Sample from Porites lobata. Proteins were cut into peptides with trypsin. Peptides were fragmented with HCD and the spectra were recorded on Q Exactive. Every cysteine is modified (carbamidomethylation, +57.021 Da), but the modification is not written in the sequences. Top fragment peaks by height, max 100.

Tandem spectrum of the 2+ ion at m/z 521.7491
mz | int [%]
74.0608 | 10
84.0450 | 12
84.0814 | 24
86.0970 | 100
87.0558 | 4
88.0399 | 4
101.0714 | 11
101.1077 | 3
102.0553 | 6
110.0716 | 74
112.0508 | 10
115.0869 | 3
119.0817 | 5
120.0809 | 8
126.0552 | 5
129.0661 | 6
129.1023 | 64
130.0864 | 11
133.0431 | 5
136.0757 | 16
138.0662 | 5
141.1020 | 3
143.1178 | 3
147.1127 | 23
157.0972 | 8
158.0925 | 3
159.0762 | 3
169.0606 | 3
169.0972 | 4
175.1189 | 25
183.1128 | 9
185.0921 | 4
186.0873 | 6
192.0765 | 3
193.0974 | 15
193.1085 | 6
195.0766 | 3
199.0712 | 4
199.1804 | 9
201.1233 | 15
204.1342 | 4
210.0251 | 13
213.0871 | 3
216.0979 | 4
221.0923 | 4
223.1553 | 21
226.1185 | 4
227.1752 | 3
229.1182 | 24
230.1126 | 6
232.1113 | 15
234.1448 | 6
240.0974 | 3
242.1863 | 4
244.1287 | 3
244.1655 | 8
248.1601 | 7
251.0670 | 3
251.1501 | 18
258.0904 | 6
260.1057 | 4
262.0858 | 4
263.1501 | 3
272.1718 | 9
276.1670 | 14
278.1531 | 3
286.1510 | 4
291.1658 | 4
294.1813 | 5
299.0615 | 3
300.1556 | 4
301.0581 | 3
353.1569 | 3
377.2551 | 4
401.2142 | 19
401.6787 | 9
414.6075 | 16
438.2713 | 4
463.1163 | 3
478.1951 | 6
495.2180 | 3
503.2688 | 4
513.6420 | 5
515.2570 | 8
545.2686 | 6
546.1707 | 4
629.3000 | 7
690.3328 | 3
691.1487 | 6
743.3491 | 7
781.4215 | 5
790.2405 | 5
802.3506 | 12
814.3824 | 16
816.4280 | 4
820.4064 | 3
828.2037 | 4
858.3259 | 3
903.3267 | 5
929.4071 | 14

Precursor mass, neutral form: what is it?
Multiplying (m/z − 1.00728) by 2 gives a neutral mass of 1041.484 Da.

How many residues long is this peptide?
Number of residues: 9.

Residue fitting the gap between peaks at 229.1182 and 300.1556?
The two peaks differ by 71.0374; this matches alanine (A), residue mass 71.0371.

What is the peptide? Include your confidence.
IDANNNPER
Match probability: 99%

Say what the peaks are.
84.0450  imm E-H2O
86.0970  imm L/I
87.0558  imm N
88.0399  imm D
102.0553  imm E
158.0925  y1-NH3
175.1189  y1
201.1233  a2
229.1182  b2
286.1510  y2-H2O
300.1556  b3
401.2142  y3
515.2570  y4
629.3000  y5
743.3491  y6
814.3824  y7
929.4071  y8

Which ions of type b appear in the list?
b2 and b3.

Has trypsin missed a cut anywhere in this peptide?
None.

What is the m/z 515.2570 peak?
m/z 515.2570 is due to y4, that is, the last 4 residues (NPER), charge 1+.